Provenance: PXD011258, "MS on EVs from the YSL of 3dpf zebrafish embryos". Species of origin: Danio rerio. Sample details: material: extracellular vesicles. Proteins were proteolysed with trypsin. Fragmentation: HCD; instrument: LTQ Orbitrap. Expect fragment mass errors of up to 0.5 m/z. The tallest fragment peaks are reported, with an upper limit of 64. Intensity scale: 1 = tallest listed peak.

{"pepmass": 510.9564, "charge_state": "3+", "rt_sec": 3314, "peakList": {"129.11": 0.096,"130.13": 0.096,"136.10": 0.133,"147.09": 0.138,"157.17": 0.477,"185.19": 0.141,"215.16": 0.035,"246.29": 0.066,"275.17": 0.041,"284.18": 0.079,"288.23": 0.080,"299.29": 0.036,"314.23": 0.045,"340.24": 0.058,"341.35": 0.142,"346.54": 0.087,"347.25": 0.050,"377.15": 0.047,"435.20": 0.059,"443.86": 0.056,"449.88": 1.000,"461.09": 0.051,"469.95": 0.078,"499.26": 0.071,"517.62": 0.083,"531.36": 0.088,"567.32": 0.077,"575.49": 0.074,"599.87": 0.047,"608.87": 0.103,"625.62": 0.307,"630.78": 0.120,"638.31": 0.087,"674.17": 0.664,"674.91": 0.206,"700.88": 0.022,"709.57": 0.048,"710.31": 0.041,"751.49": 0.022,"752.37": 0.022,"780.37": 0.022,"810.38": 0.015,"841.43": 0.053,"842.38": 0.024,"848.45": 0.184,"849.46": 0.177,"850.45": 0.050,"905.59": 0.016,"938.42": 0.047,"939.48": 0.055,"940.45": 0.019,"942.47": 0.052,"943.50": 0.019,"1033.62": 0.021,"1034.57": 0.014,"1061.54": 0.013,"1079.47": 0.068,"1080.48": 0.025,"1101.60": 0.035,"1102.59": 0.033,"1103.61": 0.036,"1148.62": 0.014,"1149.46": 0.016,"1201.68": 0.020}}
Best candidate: ALPTDK(+57.02)PLASAYVK
Estimated probability: 65%
Also possible: ALPTD(+57.02)KPLASAYVK 5%
The peaks do not settle the modification site.
Precursor neutral mass: 1529.847 Da
Assigned peaks (best match):
  129.11 y1-H2O
  136.10 Imm-Y
  147.09 y1
  157.17 a2
  185.19 b2
  246.29 y2
  284.18 y5²⁺
  449.88 y12³⁺
  517.62 y9²⁺ or b10-H2O²⁺
  567.32 y5
  625.62 y11²⁺
  638.31 y6
  674.17 y12²⁺
  751.49 y7
  780.37 b7
  848.45 y8
  1033.62 y9
  1148.62 y10